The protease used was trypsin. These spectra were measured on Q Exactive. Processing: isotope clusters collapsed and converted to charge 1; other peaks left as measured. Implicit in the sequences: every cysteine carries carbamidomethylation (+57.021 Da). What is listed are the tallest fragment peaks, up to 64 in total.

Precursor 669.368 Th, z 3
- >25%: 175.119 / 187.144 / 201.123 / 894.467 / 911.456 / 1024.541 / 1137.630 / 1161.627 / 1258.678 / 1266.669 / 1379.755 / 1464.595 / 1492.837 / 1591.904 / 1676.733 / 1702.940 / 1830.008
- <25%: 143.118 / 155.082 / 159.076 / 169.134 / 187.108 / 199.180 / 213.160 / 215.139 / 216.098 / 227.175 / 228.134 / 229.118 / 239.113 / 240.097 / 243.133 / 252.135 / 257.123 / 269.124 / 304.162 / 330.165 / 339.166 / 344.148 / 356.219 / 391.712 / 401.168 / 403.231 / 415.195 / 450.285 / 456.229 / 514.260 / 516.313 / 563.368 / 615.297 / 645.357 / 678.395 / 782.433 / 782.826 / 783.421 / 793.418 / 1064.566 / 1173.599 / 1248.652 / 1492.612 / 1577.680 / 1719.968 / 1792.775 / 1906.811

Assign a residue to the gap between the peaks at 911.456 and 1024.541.
The gap comes to 113.085. The residue that fits is leucine or isoleucine (L/I), residue mass 113.084.

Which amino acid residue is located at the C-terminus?
Arginine, symbol R.

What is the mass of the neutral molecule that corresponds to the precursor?
A neutral mass of 2005.082 Da follows from (m/z − 1.00728) × 3.

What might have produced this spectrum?
ASQQVLLELLEHELVER
Est. probability: 0.99

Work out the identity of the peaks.
  175.119 y1
  304.162 y2
  403.231 y3
  516.313 y4
  645.357 y5
  391.712 y6²⁺
  911.456 y7
  456.229 y7²⁺
  1024.541 y8
  1137.630 y9
  1266.669 y10
  1379.755 y11
  1492.837 y12
  1591.904 y13
  1719.968 y14
  159.076 b2
  415.195 b4
  514.260 b5
  1702.940 b15
  1248.652 y10-H2O
  1830.008 y15-H2O
  269.124 b3-H2O
  199.180 internal LL-CO
  201.123 internal VE-CO
  213.160 internal VL
  215.139 internal LE-CO
  216.098 internal SQ
  227.175 internal LL
  228.134 internal QV
  229.118 internal VE
  243.133 internal LE
  257.123 internal QQ
  356.219 internal LLE

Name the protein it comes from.
Serine/threonine-protein phosphatase 4 regulatory subunit 1 (NEMVEDRAFT_v1g117911, A7SGX4), residues 121 to 137.